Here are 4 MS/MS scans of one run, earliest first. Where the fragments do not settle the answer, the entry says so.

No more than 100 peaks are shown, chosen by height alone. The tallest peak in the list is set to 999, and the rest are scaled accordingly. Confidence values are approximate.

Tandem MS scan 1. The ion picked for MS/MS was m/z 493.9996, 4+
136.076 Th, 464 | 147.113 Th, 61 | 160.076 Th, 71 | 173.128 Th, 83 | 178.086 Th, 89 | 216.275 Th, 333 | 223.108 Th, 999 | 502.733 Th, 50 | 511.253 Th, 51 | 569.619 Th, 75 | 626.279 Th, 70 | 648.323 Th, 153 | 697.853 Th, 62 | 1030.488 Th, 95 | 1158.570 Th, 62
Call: SYQSIVHKFEKDSNYK (high)
Chemical formula: C89H133N23O28; Order taken from the database: S1-I5, F9-K11, S13-Y15
Peaks accounted for: 136.08 is imm. Y, 147.11 is y_1, 223.11 is a_2, 511.25 is y_4, 626.28 is y_5, 648.32 is y_10++, 697.85 is y_11++, 1030.49 is y_8, 1158.57 is y_9

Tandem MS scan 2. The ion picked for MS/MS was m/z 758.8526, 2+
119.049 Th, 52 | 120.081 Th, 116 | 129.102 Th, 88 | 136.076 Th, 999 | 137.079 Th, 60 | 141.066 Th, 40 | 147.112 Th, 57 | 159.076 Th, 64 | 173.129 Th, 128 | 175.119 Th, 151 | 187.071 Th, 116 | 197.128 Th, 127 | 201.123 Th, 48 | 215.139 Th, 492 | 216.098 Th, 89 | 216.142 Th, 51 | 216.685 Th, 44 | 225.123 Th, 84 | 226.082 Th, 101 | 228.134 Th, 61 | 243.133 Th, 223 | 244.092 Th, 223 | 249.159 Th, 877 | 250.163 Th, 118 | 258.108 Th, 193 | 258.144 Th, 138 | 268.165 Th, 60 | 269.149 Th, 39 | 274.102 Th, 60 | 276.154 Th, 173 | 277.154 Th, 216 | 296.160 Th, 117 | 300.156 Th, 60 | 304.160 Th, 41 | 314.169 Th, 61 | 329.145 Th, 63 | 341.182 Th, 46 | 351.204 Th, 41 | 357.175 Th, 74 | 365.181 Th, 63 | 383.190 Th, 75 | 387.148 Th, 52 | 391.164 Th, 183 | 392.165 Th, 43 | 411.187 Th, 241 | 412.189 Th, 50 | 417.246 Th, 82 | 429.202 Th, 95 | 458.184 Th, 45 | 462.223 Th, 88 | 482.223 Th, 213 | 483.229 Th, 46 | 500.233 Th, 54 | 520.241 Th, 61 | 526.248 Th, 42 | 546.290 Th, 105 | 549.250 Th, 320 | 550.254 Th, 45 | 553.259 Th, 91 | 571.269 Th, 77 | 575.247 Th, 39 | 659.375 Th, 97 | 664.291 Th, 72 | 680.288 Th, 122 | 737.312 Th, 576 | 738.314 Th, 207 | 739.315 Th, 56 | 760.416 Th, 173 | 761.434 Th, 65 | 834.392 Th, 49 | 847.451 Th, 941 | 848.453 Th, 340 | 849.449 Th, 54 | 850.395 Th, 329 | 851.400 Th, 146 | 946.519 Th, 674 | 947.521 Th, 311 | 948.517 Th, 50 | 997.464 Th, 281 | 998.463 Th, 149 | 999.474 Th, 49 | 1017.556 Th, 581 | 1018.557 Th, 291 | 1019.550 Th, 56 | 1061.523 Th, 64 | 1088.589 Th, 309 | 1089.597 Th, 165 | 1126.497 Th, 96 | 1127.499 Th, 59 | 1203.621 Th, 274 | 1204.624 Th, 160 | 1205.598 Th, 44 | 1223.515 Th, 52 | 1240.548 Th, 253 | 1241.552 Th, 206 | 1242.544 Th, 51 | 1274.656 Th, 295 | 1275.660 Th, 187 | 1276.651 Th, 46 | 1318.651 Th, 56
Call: YINEFLGMSADEK (very high)
Chemical formula: C67H101N15O23S; Order taken from the database: Y1-I2, A10-D11
Peaks accounted for: 120.08 is imm. F, 129.10 is y_1-H2O, 136.08 is imm. Y, 137.08 is imm. Y 13C, 147.11 is y_1, 249.16 is a_2, 250.16 is a_2 13C, 258.14 is y_2-H2O, 274.10 is int. SAD, 276.15 is y_2, 277.15 is b_2, 357.18 is int. INE, 462.22 is y_4, 520.24 is b_4, 549.25 is y_5, 550.25 is y_5 13C, 680.29 is y_6, 737.31 is y_7, 738.31 is y_7 13C, 739.32 is y_7 13C2, 850.40 is y_8, 851.40 is y_8 13C, 997.46 is y_9, 998.46 is y_9 13C, 999.47 is y_9 13C2, 1126.50 is y_10, 1127.50 is y_10 13C, 1223.52 is y_11-NH3, 1240.55 is y_11, 1241.55 is y_11 13C
Probably co-isolated: ELADAAVSTIEIER (2+), giving 175.12 is y_1, 243.13 is b_2, 304.16 is y_2, 314.17 is b_3, 417.25 is y_3, 500.23 is b_5, 546.29 is y_4, 571.27 is b_6, 659.38 is y_5, 760.42 is y_6, 847.45 is y_7, 946.52 is y_8, 1017.56 is y_9, 1088.59 is y_10, 1203.62 is y_11, 1274.66 is y_12

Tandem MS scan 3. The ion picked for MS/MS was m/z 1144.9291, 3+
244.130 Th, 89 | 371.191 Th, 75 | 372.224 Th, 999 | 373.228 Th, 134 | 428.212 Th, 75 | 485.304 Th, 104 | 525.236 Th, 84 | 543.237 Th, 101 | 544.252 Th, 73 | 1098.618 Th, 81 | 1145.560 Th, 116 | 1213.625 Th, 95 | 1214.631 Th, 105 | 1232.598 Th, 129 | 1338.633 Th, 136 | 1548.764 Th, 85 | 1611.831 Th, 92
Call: KDPSTAADVFSLPHDQLGQLVDSGVIQEIPQK (low)
Peaks accounted for: 244.13 is b_2, 371.19 is int. IQE, 372.22 is y_3, 373.23 is y_3 13C, 428.21 is b_4, 485.30 is y_4, 543.24 is int. PSTAAD, 1098.62 is y_10, 1213.63 is y_11, 1214.63 is y_11 13C, 1232.60 is b_12

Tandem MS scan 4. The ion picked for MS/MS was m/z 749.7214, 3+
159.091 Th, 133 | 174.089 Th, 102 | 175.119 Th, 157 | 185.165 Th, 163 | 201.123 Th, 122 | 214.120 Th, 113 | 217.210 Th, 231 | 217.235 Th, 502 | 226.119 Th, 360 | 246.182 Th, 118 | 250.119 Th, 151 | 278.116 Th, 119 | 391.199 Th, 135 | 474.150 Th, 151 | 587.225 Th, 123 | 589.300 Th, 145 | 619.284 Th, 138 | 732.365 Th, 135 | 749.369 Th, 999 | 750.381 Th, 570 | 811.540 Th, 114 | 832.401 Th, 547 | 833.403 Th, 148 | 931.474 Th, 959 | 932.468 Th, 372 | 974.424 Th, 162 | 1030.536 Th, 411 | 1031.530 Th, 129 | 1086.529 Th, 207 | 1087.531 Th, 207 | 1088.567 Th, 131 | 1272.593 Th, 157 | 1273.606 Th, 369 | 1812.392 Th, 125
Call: NYLNNLGDSLLVVNDDEIVK (high)
Chemical formula: C98H159N25O35; Order taken from the database: N1-Y2, G7-L11, N14-I18, V19-K20
Peaks accounted for: 201.12 is int. SL, 214.12 is int. VN, 246.18 is y_2, 250.12 is a_2, 278.12 is b_2, 391.20 is b_3, 474.15 is int. NDDE, 619.28 is b_5, 732.37 is b_6, 832.40 is y_7, 833.40 is y_7 13C, 931.47 is y_8, 974.42 is b_9-NH3, 1030.54 is y_9, 1031.53 is y_9 13C, 1086.53 is b_10-H2O, 1087.53 is b_10-H2O 13C

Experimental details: The sample is from Streptococcus mutans serotype C. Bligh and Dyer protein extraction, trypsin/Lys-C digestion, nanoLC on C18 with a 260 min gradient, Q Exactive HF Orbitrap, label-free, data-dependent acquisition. Recorded for this sample: material: cytoplasmic membrane; medium: Terleckyj defined medium; genotype: sfp deletion. Peptides were produced with trypsin as the protease. The data come from Q Exactive HF.